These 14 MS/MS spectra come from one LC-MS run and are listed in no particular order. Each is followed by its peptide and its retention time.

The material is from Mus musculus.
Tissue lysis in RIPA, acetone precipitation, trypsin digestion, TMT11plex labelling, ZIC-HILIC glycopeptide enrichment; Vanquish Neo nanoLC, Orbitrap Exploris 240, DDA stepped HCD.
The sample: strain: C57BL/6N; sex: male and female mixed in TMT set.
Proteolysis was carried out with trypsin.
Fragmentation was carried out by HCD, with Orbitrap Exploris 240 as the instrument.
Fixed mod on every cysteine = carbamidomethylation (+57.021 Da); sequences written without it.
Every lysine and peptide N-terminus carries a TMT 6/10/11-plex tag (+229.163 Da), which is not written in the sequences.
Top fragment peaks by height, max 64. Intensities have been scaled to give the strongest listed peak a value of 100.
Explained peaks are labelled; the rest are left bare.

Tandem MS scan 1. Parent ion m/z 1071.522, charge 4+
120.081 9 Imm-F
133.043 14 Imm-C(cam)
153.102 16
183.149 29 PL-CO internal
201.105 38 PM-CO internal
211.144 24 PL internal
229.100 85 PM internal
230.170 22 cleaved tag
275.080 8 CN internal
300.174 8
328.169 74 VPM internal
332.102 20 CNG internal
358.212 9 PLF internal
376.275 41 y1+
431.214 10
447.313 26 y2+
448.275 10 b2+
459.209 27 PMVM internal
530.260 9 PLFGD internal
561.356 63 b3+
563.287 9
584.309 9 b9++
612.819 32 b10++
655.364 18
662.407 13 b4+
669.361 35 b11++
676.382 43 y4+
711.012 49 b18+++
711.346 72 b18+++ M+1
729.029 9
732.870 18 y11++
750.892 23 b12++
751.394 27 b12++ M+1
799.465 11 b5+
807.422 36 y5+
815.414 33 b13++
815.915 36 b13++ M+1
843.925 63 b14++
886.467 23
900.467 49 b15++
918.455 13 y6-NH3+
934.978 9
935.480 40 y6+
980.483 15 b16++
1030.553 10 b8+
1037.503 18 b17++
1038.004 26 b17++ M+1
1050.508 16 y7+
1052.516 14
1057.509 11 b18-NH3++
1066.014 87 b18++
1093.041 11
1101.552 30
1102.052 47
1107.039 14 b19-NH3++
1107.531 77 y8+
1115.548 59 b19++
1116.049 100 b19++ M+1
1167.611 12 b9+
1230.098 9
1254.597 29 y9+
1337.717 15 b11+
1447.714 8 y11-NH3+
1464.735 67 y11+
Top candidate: AFITHSGSHGIYEGICNGVPMVMMPLFGDQMDNAK
Est. probability: 0.99
Close rivals: -
Eluted at 75.0 min

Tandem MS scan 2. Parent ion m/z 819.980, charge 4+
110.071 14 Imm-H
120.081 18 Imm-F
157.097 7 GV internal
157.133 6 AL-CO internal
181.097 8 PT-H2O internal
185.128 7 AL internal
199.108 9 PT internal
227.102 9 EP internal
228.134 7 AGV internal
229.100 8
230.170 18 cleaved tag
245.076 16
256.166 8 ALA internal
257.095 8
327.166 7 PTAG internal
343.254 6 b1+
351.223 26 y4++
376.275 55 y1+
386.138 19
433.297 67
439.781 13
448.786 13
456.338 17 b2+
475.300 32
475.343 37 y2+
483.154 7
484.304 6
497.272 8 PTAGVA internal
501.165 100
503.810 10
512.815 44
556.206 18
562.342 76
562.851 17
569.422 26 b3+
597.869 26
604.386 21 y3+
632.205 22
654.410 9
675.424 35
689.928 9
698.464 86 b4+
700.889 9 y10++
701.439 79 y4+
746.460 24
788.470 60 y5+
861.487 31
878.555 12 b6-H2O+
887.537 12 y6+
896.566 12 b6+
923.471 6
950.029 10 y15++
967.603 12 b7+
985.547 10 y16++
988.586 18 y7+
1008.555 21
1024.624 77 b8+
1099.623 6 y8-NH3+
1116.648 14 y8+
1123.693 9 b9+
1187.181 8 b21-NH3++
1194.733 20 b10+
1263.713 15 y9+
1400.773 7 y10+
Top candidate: LLIEPTAGVALAAVLSQHFQTVSPEVK
Est. probability: 0.99
Close rivals: -
Eluted at 88.9 min

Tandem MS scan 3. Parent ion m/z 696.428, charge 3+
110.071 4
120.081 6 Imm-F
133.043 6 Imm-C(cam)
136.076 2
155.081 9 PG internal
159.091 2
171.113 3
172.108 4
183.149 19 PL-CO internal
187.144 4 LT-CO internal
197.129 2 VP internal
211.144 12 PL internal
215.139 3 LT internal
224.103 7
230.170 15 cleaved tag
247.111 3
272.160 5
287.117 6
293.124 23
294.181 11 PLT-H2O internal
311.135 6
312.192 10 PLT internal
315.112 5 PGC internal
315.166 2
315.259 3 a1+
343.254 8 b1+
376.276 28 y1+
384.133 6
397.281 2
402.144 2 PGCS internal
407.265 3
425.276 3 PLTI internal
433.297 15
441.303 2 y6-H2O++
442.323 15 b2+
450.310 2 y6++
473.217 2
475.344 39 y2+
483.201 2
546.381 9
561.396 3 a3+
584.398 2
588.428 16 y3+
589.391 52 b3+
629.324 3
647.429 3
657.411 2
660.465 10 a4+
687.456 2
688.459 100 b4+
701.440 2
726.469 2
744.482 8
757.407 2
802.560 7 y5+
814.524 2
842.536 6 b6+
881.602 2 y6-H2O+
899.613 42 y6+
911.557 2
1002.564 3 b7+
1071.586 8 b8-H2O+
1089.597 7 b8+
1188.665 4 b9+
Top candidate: IVFVPGCSVPLTIVK
Est. probability: 0.99
Close rivals: -
Eluted at 74.4 min

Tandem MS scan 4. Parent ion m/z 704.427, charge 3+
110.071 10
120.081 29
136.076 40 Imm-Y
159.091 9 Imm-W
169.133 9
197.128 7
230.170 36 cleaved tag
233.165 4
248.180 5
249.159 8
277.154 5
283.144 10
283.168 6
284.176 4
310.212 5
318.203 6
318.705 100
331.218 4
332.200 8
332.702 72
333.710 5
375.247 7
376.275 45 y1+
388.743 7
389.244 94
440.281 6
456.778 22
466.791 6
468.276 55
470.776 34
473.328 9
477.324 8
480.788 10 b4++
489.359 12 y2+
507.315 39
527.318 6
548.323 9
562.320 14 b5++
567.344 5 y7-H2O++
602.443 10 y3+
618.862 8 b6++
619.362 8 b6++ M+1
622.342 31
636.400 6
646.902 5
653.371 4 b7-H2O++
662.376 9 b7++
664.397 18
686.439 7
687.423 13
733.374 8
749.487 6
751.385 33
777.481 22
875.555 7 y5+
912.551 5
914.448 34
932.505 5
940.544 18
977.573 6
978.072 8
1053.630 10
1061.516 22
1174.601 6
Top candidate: MKNQYLSWLIK
Est. probability: 0.99
Close rivals: -
Probably mixed in: THPVLYLFYEDMK (3+), giving b2+ 468.276, y2+ 507.315, y3+ 622.342, b4+ 664.397, y4+ 751.385, b5+ 777.481, y5+ 914.448, b6+ 940.544, b7+ 1053.630, y6+ 1061.516, y7+ 1174.601
Eluted at 67.5 min

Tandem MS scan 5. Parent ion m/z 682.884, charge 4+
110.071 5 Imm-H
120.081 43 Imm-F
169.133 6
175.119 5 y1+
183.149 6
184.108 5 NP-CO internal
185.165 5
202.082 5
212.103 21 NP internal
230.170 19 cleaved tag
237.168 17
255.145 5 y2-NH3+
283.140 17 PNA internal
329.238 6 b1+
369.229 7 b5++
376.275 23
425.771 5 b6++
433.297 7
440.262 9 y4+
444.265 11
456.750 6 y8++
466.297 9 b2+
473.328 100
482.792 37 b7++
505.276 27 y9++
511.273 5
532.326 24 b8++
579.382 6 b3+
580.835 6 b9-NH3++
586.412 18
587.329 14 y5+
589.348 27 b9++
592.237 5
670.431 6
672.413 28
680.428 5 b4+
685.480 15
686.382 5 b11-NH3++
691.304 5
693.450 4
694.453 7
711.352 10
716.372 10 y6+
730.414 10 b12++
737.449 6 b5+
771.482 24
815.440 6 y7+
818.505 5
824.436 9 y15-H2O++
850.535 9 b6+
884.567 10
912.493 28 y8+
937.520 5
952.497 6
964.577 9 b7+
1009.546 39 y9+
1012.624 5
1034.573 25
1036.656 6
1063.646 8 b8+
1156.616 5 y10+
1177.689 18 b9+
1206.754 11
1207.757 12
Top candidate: VHLTGINVNPNALFPPVEFPAPR
Est. probability: 0.99
Close rivals: -
Probably mixed in: TLIDVLQPLIAEHQAR (3+), giving y4+ 511.273, b4+ 672.413, y6+ 711.352, b5+ 771.482, b6+ 884.567, y8+ 937.520, b7+ 1012.624, y9+ 1034.573
Eluted at 73.2 min

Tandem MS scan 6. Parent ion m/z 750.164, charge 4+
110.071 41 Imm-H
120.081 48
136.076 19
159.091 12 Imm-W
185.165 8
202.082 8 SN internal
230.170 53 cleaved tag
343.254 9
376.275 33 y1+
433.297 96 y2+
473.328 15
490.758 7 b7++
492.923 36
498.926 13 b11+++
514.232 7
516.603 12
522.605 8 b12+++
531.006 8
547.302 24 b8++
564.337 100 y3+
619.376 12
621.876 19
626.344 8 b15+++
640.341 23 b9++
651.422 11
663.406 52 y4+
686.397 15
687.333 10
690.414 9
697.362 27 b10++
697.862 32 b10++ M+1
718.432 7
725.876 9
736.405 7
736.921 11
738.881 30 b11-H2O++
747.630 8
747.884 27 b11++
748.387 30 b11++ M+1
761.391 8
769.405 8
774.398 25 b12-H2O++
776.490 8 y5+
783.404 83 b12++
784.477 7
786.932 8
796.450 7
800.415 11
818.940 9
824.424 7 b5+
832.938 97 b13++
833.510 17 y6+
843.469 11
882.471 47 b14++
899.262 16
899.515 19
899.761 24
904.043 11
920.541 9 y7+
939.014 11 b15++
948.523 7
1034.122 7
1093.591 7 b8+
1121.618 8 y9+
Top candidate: DREHGGVLWNTAVVISNSGLVMGK
Est. probability: 0.99
Close rivals: -
Eluted at 66.8 min

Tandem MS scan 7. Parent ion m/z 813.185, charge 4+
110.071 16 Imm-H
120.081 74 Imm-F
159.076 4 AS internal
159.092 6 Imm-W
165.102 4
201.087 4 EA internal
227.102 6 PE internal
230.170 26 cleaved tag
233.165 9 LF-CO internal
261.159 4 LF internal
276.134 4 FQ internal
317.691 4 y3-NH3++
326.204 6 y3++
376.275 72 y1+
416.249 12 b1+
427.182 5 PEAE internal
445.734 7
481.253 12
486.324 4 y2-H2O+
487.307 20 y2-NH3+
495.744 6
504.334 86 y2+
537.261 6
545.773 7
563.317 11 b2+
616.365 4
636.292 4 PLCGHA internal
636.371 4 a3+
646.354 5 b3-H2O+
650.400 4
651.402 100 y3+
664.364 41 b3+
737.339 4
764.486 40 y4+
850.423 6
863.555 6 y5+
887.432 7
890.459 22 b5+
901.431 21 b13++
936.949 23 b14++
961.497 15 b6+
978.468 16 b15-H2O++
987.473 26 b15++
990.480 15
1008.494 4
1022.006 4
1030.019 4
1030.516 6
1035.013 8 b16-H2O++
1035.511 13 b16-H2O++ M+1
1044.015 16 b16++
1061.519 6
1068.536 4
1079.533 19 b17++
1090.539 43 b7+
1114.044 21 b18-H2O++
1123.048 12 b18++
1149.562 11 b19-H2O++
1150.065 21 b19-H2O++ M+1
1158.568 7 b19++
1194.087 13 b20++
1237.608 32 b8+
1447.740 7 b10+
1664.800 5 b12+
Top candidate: WFTPEAEFPLCGHATLASAAVLFQK
Est. probability: 0.99
Close rivals: -
Eluted at 81.9 min

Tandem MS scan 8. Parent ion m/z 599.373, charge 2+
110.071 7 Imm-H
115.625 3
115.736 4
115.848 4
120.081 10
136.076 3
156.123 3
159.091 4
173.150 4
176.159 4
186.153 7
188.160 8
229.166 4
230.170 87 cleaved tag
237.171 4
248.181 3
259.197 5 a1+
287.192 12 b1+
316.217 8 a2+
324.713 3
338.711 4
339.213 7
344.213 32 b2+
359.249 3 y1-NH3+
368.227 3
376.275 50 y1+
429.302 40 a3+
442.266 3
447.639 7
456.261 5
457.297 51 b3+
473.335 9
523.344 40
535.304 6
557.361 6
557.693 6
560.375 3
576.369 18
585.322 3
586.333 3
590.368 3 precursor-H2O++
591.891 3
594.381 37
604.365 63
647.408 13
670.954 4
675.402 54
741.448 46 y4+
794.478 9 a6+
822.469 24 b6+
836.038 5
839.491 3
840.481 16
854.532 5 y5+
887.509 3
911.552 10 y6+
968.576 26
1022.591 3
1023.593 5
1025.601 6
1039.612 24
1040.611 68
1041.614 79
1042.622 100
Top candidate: GGILDHK
Est. probability: 0.85
Close rivals: -
Eluted at 57.8 min

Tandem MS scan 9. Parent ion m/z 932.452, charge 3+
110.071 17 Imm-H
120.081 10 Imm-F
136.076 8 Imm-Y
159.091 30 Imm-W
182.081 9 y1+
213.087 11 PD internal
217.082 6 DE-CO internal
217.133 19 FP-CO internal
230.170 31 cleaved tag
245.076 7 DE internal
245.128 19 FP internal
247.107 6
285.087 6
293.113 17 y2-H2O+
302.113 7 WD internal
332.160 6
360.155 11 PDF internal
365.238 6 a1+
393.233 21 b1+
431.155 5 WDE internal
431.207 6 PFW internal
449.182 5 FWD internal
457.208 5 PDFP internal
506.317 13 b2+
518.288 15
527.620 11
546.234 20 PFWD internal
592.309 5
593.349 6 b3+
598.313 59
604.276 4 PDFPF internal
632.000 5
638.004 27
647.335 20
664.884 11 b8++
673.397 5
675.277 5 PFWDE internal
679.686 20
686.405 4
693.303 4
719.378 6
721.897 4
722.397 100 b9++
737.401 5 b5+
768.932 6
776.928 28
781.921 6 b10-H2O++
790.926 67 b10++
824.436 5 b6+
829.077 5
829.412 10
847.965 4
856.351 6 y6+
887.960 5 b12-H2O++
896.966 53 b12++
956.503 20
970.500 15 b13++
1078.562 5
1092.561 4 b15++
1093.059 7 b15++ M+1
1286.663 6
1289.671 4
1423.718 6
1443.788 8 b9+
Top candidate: YISGSSFKDHPDFPFWDEY
Est. probability: 0.99
Close rivals: -
Eluted at 70.0 min

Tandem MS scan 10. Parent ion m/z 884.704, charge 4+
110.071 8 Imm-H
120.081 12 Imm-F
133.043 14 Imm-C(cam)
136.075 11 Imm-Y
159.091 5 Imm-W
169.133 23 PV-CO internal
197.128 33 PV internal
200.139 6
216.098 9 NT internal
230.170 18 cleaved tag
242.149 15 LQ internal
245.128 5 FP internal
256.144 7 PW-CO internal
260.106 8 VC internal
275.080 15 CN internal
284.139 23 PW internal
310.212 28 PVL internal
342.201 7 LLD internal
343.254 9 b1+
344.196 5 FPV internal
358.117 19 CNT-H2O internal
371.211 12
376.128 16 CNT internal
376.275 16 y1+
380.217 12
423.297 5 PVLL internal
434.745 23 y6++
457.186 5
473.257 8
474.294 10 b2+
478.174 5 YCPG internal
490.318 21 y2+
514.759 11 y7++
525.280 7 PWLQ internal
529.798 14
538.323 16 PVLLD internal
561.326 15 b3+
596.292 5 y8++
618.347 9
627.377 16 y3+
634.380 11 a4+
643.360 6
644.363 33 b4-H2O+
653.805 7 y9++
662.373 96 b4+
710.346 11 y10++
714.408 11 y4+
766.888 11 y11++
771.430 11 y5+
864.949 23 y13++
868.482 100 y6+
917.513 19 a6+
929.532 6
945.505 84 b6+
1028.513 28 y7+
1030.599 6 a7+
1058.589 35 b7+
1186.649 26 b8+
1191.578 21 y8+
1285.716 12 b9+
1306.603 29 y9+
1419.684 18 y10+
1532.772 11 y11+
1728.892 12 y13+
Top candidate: IMSTPWLQVCNTFPVLLDYCPGSHNK
Est. probability: 0.99
Close rivals: -
Eluted at 83.4 min

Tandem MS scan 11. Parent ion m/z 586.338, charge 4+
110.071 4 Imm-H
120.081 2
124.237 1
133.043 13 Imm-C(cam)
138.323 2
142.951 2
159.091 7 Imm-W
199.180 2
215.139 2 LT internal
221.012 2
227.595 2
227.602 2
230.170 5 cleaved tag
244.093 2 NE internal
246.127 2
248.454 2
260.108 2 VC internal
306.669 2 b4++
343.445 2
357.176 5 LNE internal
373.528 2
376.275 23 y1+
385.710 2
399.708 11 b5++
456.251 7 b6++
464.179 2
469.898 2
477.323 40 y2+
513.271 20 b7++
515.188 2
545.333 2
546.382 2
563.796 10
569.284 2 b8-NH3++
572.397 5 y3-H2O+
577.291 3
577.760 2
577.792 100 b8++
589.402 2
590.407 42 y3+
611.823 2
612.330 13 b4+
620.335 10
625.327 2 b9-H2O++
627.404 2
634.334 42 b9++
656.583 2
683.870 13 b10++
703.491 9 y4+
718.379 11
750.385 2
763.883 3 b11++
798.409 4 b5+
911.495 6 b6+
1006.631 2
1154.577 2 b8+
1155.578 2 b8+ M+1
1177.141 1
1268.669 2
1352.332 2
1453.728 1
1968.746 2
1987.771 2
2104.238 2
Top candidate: SGTHWLNEIVCLILTK
Est. probability: 0.99
Close rivals: -
Eluted at 95.1 min

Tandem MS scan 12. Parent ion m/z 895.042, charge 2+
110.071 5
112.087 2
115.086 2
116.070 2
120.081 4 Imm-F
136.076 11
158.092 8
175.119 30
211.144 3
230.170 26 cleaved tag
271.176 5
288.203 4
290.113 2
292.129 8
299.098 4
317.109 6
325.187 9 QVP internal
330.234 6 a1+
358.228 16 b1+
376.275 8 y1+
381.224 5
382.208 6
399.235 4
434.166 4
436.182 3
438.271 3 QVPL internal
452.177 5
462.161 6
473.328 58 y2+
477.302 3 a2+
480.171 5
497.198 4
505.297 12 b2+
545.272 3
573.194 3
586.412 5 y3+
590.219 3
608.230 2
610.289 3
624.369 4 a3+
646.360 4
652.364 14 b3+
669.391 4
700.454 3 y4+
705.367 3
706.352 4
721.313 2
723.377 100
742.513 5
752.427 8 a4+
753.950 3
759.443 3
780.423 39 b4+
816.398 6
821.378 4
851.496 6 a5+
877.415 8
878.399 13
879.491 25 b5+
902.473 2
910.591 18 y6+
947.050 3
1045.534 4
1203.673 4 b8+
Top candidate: QFFQVPLNIPK
Est. probability: 0.99
Close rivals: -
Eluted at 69.7 min

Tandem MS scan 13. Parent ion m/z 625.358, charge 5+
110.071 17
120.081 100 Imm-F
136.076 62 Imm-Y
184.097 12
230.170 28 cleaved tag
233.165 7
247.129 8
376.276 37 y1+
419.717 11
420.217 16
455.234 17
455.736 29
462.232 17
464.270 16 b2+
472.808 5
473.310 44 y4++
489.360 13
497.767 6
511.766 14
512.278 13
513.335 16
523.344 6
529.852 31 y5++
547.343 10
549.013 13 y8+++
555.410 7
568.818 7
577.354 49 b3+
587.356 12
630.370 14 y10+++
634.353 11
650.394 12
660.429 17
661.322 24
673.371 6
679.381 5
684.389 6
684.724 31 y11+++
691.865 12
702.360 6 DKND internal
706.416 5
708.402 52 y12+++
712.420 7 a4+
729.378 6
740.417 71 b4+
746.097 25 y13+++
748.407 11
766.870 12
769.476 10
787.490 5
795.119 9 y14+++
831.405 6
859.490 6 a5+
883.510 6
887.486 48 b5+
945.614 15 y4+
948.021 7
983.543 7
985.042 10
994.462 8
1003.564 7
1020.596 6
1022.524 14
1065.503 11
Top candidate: FSLYFLAYEDKNDIPKDK
Est. probability: 0.99
Close rivals: -
Eluted at 67.8 min

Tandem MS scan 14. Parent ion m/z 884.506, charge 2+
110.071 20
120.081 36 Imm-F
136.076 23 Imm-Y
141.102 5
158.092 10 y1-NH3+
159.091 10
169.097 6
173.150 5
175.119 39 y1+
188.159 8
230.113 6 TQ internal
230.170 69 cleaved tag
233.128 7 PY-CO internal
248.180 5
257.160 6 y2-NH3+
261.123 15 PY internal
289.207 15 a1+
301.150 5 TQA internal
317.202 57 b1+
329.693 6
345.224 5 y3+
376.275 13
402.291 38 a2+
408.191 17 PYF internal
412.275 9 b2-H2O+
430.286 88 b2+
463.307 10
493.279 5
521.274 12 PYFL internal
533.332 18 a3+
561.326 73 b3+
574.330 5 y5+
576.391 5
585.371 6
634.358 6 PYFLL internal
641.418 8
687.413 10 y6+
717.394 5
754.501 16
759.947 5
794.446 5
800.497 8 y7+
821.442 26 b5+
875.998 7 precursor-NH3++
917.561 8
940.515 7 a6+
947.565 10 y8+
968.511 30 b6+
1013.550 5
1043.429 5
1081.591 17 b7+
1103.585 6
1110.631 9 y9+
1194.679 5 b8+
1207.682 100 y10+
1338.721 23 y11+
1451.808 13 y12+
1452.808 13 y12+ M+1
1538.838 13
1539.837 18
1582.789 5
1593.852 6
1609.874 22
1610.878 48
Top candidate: SLMPYFLLTQAVR
Est. probability: 0.99
Close rivals: -
Eluted at 79.6 min